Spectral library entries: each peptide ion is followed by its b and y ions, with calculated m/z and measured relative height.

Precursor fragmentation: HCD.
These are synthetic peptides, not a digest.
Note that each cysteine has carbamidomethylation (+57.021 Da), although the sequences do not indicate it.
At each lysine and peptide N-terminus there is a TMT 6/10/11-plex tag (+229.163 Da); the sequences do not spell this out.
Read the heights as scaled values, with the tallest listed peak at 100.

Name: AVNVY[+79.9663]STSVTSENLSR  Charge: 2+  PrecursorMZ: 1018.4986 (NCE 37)
175.119	31	y1
262.151	12	y2
301.207	100	b1
375.235	9	y3
400.276	64	b2
489.278	30	y4
514.319	66	b3
613.387	36	b4
618.321	8	y5
705.353	13	y6
806.400	20	y7
856.417	15	b5
905.469	12	y8
943.449	7	b6
992.501	15	y9
1044.496	4	b7
1093.548	8	y10
1131.528	4	b8
1180.580	16	y11
1230.597	3	b9
1423.610	14	y12
1522.678	10	y13
1636.721	11	y14
1735.790	7	y15

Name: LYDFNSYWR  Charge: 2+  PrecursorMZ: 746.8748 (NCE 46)
175.119	55	y1
343.254	49	b1
361.198	11	y2
494.220	2	y7²⁺
506.318	17	b2
524.262	6	y3
611.294	6	y4
621.345	100	b3
725.337	3	y5
768.413	19	b4
872.405	17	y6
882.456	17	b5
969.488	4	b6
987.432	2	y7
1150.495	2	y8

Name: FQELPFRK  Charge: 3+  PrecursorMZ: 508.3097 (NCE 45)
266.692	2	y2²⁺
376.276	43	y1
377.239	43	b1
388.753	9	y4²⁺
445.295	18	y5²⁺
505.297	79	b2
509.816	2	y6²⁺
573.845	5	y7²⁺
634.340	100	b3
679.445	1	y3
747.424	27	b4
776.498	11	y4
844.477	3	b5
889.582	4	y5
991.545	7	b6
1018.625	4	y6
1146.683	3	y7